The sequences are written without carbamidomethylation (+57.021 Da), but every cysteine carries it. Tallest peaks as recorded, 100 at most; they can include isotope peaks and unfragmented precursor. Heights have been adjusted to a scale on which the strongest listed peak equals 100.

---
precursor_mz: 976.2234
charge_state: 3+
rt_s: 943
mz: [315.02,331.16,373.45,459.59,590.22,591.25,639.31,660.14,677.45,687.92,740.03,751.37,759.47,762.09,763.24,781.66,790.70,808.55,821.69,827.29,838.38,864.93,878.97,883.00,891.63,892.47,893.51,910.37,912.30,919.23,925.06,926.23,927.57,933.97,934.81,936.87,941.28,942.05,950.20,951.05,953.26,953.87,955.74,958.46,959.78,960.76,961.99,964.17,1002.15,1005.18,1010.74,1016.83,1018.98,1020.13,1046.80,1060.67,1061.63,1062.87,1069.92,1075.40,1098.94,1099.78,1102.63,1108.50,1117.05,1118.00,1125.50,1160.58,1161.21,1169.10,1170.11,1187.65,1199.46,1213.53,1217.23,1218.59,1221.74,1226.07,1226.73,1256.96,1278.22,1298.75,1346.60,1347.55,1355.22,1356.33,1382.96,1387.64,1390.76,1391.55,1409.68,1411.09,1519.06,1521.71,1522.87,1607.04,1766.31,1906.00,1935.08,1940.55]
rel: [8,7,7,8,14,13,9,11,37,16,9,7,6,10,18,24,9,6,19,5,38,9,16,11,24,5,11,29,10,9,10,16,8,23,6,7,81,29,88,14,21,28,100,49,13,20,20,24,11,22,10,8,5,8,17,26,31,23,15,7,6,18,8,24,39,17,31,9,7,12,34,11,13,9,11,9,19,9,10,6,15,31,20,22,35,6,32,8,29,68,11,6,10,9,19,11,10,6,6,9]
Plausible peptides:
* VILLEKPDSILSTLGGQTGLTLSMQLAK | 99%
Calculated monoisotopic mass: 2925.6460 Da; Explained intensity: 26%; Protein's organism: Eubacterium limosum; Residues the ladder does not order: V1-I10, S12-T13, G15-Q17, G19-L20, T21-L22, M24-Q25
Labelled peaks: 331.16: y(3), 590.22: y(5), 677.45: y(6), 891.63: y(8), 1061.63: y(10), 759.47: y(15)^2+, 910.37: y(18)^2+, 1221.74: b(11), 1409.68: b(13), 1522.87: b(14), 762.09: b(14)^2+, 883.00: b(17)^2+, 933.97: b(18)^2+, 1018.98: b(20)^2+, 1125.50: b(22)^2+, 1169.10: b(23)^2+, 1298.75: b(25)^2+, 1355.22: b(26)^2+, 1390.76: b(27)^2+, 1387.64: y(14)-17, 1906.00: b(19)-17, 953.26: b(19)-18^2+, 790.70: b(15)^2+ or y(7), 1117.05: b(22)-18^2+ or b(22)-17^2+, 892.47: y(8) isotope

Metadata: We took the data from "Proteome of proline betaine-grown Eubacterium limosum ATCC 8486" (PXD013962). Sample source (organism): Eubacterium limosum. Conditions of this sample: strain: ATCC 8486; material: cells; medium: defined medium with 50 mM proline betaine; treatment: growth substrate proline betaine. The proteins had been digested by trypsin. What were the spectra measured on? Orbitrap Fusion. Low-resolution MS/MS; allow 0.5 m/z on fragment masses.